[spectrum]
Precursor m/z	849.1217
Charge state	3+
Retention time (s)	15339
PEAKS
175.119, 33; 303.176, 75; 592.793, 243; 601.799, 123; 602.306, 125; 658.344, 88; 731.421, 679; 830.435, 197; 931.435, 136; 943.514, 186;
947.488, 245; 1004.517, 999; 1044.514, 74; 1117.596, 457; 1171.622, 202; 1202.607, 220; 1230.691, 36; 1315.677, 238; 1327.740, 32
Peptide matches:
1. FAAGHSFGGVLTGLILGSEPQLFAR (high)
Modified residues: none
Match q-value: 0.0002
Source protein: AB hydrolase-1 domain-containing protein (PP_3404, Q88HF5)
Protein's organism: Pseudomonas putida
Neutral mass: 2544.343 Da
Order not shown by the fragments: F1-V10, T12-G13, S18-E19, P20-A24
Peak identities: 175.119 -> y1 +R; 731.421 -> y6; 947.488 -> y8 +SE; 1004.517 -> y9 +G; 1117.596 -> y10 +L; 1230.691 -> y11 +I; 931.435 -> b10; 1044.514 -> b11 +L; 1202.607 -> b13 +TG; 601.799 -> b13++; 1315.677 -> b14 +L; 658.344 -> b14++; 592.793 -> b13-H2O++; 602.306 -> b13++ M+1

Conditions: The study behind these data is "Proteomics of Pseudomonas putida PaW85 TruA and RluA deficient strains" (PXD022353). Sample species: Pseudomonas putida KT2440. Experimental condition: strain: PaW85 (KT2440 isogenic); material: whole cells; genotype: wild type; medium: M9 glucose + casamino acids; time: mid-log phase. The digesting enzyme was trypsin. MS used: LTQ Orbitrap XL.